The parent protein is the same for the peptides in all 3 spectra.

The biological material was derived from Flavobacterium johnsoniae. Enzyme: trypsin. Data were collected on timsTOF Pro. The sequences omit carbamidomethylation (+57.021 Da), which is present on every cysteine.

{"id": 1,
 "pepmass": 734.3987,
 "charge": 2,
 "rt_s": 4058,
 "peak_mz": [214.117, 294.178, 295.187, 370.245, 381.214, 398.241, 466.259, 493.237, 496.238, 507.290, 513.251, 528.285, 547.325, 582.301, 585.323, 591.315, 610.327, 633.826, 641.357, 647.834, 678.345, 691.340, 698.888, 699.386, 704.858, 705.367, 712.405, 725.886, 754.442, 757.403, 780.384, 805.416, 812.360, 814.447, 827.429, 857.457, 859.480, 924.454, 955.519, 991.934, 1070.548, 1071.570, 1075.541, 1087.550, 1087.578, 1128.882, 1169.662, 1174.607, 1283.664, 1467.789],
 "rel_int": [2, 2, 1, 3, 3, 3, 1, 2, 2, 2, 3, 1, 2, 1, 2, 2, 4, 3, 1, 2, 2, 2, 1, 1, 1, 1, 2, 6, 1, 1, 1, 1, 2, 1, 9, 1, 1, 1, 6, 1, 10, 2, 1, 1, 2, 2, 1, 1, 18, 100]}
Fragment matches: 1467.789 (precursor) | 1283.664 (y11) | 1070.548 (y9) | 827.429 (y7) | 725.886 (precursor-17(2+)) | 955.519 (y8) | 633.826 (y11-17(2+)) | 398.241 (b4) | 370.245 (a4) | 381.214 (y3) | 712.405 (b7) | 496.238 (y4) | 585.323 (y10(2+)) | 591.315 (y5-18) | 294.178 (y2) | 1087.578 (b10) | 1174.607 (b11) | 859.480 (b8) | 698.888 (y12(2+)) | 699.386 (y12(2+) M+1) | 641.357 (b6)
First choice: ALNVDKAFIDSFK 99%

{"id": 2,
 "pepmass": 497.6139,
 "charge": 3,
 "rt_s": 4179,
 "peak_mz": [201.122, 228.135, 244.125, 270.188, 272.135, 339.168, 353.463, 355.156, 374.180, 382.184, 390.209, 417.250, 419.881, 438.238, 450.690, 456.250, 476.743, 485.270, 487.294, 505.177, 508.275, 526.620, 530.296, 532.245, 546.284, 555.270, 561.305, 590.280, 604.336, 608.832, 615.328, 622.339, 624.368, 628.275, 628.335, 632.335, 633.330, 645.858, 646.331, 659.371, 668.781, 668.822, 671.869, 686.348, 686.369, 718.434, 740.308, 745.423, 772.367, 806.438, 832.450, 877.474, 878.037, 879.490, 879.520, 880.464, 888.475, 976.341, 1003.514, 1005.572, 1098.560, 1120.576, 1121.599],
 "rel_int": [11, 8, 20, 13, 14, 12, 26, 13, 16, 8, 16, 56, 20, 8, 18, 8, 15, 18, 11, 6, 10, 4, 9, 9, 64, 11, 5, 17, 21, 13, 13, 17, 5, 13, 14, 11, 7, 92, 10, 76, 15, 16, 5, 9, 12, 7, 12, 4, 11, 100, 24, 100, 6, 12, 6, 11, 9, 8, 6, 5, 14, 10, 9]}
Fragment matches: 806.438 (y6) | 877.474 (y7) | 645.858 (y11(2+)) | 659.371 (y5) | 546.284 (y4) | 417.250 (y3) | 832.450 (b8) | 608.832 (y10-17(2+)) | 201.122 (b2) | 1005.572 (y8)
First choice: SLGIDKAFIEEIR 99%

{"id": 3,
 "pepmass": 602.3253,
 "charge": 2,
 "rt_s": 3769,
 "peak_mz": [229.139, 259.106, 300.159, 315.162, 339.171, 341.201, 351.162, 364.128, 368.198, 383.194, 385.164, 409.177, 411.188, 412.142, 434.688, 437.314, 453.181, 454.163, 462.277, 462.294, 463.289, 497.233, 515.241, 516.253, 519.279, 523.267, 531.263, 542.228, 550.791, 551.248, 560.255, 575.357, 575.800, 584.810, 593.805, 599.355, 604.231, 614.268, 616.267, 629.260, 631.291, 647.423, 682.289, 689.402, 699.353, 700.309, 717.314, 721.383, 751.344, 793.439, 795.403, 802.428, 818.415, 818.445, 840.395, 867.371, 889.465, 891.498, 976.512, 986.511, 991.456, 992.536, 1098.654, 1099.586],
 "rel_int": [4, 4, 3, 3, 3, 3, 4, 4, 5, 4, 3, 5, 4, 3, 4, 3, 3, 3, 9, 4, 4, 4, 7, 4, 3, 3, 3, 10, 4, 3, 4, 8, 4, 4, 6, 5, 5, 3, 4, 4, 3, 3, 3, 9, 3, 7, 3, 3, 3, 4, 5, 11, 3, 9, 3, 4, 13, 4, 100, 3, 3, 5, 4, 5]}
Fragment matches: 976.512 (y9) | 889.465 (y8) | 689.402 (y6) | 818.445 (y7) | 462.277 (y4) | 575.357 (y5) | 515.241 (b5) | 593.805 (precursor-17(2+)) | 368.198 (b4-18) | 497.233 (b5-18) | 315.162 (b3)
First choice: NISAENLMALK 99%

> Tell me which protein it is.
Signal transducer regulating beta-lactamase production, contains metallopeptidase domain (SAMN05444388_104375, A0A1M5N0E9).

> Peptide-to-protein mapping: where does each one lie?
SLGIDKAFIEEIR (482-494), ALNVDKAFIDSFK (553-565), NISAENLMALK (600-610).

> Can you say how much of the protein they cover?
Coverage by residue: 37 of 673 (5%).